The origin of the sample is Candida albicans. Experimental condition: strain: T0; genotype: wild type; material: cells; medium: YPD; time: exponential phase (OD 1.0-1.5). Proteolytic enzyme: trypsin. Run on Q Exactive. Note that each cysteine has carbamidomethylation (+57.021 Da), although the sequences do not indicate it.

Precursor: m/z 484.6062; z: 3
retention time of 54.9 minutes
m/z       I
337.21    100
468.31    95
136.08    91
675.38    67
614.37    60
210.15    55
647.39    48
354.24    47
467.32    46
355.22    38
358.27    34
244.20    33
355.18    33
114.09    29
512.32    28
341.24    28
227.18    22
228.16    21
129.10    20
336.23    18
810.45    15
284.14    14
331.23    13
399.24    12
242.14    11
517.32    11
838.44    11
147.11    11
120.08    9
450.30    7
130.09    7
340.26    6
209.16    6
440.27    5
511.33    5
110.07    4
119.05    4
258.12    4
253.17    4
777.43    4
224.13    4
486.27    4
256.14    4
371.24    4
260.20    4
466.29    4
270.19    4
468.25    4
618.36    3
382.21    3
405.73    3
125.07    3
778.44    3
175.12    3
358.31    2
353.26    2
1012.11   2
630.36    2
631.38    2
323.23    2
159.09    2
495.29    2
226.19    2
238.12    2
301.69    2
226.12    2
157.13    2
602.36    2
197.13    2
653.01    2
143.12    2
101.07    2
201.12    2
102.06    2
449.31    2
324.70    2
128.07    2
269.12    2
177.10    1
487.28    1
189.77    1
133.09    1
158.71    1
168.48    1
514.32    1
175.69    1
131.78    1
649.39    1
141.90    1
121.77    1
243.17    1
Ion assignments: [(147.11, "y1 +K"), (260.20, "y2 +I"), (331.23, "y3 +A"), (517.32, "y4 +W"), (614.37, "y5 +P"), (777.43, "y6 +Y"), (270.19, "b2 +LR"), (399.24, "b3 +E"), (512.32, "b4 +I"), (675.38, "b5 +Y"), (838.44, "b6 +Y"), (129.10, "y1-H2O"), (130.09, "y1-NH3"), (243.17, "y2-NH3"), (253.17, "b2-NH3"), (382.21, "b3-NH3"), (495.29, "b4-NH3"), (371.24, "a3"), (647.39, "a5"), (810.45, "a6"), (355.18, "int(PWA)"), (102.06, "Imm-E"), (136.08, "Imm-Y"), (159.09, "Imm-W")]
Sequence: LREIYYPWAIK
Estimated confidence: 99%
Formula: C72H106N16O16
Monoisotopic mass: 1450.7973 Da
Mass error: -0.3 ppm
From protein: Ubiquinone biosynthesis protein COQ4, mitochondrial (COQ4, Q5AI44)
Residues: 256-266
Observed mass: 1450.797 Da
Order taken from the database: L1-R2